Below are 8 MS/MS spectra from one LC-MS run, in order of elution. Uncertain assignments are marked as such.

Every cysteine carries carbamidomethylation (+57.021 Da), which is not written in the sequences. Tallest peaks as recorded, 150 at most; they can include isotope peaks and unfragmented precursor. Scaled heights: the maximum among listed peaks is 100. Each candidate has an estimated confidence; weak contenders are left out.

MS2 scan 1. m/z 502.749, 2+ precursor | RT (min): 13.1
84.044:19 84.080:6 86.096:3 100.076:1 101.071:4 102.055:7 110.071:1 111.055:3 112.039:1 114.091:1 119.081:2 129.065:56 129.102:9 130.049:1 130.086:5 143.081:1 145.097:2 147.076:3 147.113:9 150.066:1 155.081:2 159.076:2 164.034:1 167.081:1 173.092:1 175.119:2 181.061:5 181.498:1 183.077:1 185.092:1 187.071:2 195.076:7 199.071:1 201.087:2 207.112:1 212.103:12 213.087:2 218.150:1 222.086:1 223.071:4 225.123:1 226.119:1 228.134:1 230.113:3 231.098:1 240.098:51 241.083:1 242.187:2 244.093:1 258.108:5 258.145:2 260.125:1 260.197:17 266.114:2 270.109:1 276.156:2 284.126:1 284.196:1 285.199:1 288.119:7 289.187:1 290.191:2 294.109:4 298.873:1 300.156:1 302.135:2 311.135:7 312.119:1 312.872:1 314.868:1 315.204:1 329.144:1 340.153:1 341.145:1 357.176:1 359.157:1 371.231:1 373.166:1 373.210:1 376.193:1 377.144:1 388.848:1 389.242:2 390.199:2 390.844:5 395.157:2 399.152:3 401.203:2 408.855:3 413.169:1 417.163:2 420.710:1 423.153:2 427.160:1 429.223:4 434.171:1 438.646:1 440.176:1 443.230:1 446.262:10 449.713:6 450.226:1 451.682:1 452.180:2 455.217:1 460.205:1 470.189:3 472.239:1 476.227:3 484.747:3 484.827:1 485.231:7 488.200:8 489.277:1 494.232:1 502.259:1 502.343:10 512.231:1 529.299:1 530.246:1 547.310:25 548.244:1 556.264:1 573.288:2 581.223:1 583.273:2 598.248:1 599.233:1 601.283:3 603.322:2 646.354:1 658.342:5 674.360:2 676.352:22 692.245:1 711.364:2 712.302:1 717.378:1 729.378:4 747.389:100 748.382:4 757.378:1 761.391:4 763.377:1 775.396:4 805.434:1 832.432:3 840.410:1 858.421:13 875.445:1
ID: unknown

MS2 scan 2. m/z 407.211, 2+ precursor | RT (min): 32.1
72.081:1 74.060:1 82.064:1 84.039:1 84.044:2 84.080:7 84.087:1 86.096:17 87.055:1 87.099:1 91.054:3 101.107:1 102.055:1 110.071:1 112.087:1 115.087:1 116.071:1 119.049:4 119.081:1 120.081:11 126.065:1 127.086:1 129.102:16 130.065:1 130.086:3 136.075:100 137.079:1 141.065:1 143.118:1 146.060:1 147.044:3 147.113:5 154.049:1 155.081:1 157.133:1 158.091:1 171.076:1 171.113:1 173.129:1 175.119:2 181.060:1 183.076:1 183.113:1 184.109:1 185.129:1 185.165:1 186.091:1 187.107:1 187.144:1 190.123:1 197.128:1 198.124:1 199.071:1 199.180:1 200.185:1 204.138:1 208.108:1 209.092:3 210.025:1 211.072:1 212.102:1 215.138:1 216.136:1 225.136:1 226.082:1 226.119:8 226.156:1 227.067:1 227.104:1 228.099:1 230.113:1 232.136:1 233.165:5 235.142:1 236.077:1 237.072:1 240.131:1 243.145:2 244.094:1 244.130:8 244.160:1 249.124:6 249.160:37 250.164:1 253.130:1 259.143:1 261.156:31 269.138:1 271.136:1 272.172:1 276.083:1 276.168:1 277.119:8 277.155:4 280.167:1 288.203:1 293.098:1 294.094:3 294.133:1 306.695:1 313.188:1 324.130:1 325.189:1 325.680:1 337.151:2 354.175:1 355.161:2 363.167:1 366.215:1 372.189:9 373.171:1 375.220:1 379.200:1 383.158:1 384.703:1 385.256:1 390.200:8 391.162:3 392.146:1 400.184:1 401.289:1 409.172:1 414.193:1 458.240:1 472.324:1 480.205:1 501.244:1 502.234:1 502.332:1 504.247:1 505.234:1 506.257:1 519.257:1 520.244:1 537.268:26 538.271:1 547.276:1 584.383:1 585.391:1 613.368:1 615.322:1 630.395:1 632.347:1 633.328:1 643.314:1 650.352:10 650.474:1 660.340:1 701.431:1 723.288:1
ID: no peptide assigned
Several fragments fit a peptide of similar m/z: IAQTLLR, 2+, precursor 407.76. Ions: 175.119 (y1); 185.129 (b2); 288.203 (y2); 313.188 (b3); 401.289 (y3); 502.332 (y4); 630.395 (y5); 701.431 (y6)

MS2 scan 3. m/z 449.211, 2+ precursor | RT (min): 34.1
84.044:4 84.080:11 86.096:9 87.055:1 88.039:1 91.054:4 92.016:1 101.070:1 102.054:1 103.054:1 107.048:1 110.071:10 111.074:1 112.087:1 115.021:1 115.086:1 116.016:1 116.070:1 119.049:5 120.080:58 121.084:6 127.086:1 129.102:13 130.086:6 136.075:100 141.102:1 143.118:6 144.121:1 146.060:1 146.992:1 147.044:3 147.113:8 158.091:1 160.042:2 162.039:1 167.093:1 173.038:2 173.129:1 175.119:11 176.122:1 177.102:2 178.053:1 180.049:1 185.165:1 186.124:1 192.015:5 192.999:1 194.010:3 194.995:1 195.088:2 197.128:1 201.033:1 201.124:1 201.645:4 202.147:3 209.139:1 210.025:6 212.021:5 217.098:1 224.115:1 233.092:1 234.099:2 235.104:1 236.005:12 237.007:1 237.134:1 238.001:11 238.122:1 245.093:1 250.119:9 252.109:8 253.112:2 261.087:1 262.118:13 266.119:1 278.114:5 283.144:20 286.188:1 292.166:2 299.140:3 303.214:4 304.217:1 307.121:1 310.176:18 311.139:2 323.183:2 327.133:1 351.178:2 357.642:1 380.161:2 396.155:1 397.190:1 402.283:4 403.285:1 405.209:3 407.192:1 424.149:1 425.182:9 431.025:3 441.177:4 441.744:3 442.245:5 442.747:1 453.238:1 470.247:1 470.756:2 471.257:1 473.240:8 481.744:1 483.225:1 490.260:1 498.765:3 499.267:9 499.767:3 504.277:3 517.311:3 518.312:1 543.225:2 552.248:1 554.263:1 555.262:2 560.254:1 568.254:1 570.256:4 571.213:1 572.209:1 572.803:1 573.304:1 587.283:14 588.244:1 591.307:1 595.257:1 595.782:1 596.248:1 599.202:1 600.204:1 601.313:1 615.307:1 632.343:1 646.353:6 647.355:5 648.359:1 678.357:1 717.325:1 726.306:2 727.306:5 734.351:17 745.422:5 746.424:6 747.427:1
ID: none found

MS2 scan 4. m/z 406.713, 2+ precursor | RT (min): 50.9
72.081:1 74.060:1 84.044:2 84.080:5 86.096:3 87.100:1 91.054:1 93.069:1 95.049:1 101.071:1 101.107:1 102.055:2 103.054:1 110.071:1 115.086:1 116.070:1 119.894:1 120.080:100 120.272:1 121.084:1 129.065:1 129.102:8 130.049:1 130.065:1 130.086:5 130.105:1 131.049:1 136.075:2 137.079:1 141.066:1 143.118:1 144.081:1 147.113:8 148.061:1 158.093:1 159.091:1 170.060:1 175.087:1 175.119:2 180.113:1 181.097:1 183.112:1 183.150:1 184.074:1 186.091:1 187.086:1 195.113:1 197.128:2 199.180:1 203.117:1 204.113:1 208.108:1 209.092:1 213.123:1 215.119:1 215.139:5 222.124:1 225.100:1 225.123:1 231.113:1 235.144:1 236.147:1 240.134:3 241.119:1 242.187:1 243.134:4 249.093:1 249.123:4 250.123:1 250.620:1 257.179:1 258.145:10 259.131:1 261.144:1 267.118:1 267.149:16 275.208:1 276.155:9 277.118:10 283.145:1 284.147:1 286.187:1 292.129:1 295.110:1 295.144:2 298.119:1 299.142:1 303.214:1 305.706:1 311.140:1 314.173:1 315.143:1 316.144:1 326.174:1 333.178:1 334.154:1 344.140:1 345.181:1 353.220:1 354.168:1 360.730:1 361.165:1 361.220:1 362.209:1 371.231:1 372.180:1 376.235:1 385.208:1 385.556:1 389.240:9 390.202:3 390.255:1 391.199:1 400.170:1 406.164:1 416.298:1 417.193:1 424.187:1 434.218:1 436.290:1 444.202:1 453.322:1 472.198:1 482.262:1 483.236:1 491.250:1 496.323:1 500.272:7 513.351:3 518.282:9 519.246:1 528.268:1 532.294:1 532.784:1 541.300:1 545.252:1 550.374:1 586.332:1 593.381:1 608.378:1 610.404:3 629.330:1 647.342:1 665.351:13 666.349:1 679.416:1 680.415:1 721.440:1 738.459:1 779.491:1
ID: no confident match

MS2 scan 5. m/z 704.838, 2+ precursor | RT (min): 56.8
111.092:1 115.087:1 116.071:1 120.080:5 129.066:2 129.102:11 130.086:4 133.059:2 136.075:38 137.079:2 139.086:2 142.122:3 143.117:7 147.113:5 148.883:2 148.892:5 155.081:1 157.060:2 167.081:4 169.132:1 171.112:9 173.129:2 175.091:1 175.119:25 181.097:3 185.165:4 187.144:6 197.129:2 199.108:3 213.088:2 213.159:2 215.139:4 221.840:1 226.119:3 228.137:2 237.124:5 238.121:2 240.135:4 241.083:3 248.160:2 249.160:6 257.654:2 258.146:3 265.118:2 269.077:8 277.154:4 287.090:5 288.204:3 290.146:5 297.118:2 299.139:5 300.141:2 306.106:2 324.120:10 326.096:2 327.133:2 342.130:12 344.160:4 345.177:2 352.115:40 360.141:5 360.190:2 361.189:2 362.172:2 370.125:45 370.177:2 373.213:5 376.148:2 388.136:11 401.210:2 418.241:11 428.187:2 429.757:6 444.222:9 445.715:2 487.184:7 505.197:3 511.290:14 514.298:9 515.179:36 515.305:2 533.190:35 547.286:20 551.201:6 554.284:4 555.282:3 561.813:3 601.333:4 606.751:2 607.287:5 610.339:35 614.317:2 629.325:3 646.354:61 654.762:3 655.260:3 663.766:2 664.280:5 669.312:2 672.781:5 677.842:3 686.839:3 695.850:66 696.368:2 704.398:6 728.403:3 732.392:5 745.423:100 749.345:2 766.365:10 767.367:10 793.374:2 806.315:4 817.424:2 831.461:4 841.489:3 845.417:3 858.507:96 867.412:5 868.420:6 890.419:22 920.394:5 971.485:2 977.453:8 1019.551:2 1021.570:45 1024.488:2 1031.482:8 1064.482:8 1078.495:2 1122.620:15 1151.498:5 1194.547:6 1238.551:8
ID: unassigned

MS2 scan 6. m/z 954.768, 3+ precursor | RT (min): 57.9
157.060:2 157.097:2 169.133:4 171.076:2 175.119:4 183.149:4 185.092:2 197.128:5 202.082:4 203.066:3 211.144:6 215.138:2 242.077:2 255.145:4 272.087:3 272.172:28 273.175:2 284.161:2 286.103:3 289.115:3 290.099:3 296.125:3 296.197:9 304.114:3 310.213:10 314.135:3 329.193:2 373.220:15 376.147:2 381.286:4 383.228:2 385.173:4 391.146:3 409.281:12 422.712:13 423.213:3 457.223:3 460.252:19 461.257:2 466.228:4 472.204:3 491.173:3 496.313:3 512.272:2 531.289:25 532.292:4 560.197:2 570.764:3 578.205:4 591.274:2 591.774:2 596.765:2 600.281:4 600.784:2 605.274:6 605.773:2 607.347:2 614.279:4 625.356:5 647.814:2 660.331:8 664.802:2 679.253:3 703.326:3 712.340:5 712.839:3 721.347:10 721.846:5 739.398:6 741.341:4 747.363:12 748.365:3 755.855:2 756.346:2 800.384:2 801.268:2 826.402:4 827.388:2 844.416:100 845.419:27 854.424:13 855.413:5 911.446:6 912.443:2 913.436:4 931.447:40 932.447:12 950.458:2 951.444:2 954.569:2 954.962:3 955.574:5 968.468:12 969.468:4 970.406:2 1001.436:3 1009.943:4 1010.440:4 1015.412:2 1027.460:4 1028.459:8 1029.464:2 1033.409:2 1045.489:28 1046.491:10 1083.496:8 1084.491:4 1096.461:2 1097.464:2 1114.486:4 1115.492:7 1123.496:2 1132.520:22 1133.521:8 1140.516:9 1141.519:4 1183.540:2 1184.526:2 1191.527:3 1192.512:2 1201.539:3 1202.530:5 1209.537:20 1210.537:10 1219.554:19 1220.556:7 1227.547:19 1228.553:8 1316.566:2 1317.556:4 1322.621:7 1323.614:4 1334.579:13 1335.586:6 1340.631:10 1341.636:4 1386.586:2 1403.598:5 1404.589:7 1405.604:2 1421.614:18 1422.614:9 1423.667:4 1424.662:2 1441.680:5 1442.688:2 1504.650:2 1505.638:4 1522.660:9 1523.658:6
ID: no confident match

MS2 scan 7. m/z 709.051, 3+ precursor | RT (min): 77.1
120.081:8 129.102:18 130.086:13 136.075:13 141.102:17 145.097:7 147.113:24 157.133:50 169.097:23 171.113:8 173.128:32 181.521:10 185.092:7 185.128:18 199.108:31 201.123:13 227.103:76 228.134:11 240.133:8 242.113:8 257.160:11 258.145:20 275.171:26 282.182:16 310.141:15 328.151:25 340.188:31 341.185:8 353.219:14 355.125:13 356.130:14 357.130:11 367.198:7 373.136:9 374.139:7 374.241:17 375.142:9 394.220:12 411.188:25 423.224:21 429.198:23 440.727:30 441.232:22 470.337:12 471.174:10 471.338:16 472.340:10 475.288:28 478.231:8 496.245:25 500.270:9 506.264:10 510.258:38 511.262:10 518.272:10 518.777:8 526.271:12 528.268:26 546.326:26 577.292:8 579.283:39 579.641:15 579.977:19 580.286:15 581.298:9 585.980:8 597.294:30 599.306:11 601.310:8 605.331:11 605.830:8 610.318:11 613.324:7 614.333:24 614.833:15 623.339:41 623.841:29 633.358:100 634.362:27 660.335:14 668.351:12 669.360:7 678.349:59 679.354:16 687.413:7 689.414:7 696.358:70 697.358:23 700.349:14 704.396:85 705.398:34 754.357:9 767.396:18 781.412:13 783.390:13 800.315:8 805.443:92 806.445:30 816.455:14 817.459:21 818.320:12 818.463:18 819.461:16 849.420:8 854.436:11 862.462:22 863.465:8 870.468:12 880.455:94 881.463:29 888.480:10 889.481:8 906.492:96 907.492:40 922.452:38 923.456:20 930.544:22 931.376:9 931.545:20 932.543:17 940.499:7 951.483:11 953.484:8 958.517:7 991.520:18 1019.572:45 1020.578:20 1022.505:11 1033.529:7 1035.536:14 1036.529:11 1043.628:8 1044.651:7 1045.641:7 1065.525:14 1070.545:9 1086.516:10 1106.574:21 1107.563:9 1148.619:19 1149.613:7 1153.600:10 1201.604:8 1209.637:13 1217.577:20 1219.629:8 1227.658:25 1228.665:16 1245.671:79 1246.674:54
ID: unidentified

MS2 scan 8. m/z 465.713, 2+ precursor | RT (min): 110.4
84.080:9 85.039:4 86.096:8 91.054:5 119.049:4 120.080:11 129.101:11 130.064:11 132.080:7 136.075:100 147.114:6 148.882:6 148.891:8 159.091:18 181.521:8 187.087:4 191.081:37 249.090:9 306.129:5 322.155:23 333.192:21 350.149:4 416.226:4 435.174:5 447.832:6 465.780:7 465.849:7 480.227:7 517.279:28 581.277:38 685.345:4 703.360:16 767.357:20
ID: unknown

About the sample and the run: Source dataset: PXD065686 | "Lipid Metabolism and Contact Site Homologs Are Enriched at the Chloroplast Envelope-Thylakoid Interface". The sample originates from Lathyrus oleraceus. The sample: material: chloroplast membrane fraction; extract: sucrose gradient membrane fraction, in-gel tryptic digest. Proteolytic enzyme: trypsin. Instrument | Orbitrap Eclipse.